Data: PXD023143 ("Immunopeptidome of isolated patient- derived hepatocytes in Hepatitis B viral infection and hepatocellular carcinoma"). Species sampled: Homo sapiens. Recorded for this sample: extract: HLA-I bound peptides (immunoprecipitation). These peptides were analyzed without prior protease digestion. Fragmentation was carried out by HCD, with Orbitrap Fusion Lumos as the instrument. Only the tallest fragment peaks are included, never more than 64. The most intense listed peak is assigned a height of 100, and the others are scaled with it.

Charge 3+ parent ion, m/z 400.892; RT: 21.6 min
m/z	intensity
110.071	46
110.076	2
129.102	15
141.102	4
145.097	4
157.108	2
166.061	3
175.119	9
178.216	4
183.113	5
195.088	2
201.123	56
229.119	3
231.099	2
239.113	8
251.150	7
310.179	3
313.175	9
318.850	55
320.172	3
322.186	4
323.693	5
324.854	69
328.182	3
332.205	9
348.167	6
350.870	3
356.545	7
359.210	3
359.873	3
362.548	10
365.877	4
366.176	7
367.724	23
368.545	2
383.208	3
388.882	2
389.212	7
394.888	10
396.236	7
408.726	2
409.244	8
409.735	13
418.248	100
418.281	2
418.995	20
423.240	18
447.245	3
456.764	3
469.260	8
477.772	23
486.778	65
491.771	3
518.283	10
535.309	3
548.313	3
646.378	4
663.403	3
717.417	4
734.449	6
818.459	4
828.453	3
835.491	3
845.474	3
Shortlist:
1) DLHTAKGRFR (0.99)
Modified residues: none; Theoretical neutral mass: 1199.6523 Da; Matched intensity: 70%; Bonds covered: 8 of 9; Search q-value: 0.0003; Organism: Homo sapiens; Neutral mass: 1199.654 Da
What each peak is: y7^2+ at 418.248, y8^3+ at 324.854, y8^2+ at 486.778, a2 at 201.123, immonium H at 110.071, y6^2+ at 367.724, y8-H2O^2+ at 477.772, y7-NH3^2+ at 409.735, y4-NH3 at 518.283, y9^3+ at 362.548, parent-H2O^3+ at 394.888, y1 at 175.119, y5^2+ at 332.205, internal HT at 239.113, y7-H2O^2+ at 409.244, b3 at 366.176, internal LH at 251.150, y6 at 734.449, b3-H2O at 348.167, y5-NH3^2+ at 323.693, y2 at 322.186, y7-NH3 at 818.459, y6-NH3 at 717.417, y5-NH3 at 646.378, y4 at 535.309, y5 at 663.403, y6-NH3^2+ at 359.210, y7 at 835.491, b2 at 229.119, y1-H2O at 157.108